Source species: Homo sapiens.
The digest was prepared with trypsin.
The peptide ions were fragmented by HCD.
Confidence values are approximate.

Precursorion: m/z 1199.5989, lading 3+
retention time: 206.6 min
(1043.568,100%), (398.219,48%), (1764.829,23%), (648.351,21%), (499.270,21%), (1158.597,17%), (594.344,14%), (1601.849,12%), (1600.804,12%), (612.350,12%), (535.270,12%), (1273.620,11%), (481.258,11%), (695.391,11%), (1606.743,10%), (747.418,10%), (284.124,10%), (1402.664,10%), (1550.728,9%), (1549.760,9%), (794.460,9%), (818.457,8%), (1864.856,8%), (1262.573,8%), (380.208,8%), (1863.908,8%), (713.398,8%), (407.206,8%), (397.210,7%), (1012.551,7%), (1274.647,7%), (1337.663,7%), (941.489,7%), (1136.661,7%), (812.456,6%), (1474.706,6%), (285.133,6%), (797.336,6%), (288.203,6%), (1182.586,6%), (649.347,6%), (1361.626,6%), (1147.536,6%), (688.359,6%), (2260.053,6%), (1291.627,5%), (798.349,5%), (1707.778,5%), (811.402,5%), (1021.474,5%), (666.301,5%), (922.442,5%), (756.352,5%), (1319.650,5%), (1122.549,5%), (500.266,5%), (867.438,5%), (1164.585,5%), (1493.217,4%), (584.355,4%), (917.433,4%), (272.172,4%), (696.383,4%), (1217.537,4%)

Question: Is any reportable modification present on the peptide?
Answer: The answer is no.

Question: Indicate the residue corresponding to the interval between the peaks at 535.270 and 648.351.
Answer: Taking the difference yields 113.081, in agreement with leucine or isoleucine (L/I), residue mass 113.084.

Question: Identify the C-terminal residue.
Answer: That is arginine (R).

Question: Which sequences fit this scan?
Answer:
1) LFHTLTVEASTHPDALVGTGFEDDPQAVLQTMR, probability 0.99

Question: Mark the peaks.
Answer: 284.12 -> int. PDA, 285.13 -> int. FH, 380.21 -> b3-H2O, 397.21 -> int. PDAL, 398.22 -> b3, 407.21 -> y3, 481.26 -> b4-H2O, 499.27 -> b4, 535.27 -> y4, 584.36 -> a5, 594.34 -> b5-H2O, 612.35 -> b5, 648.35 -> y5, 695.39 -> b6-H2O, 713.40 -> b6, 747.42 -> y6, 794.46 -> b7-H2O, 812.46 -> b7, 818.46 -> y7, 867.44 -> b16^2, 1012.55 -> b9, 1043.57 -> y9, 1158.60 -> y10, 1273.62 -> y11, 1319.65 -> b12-H2O, 1337.66 -> b12, 1402.66 -> y12, 1493.22 -> y28^2, 1549.76 -> b14, 1606.74 -> y14, 1707.78 -> y15, 1764.83 -> y16, 1863.91 -> y17, 2260.05 -> y21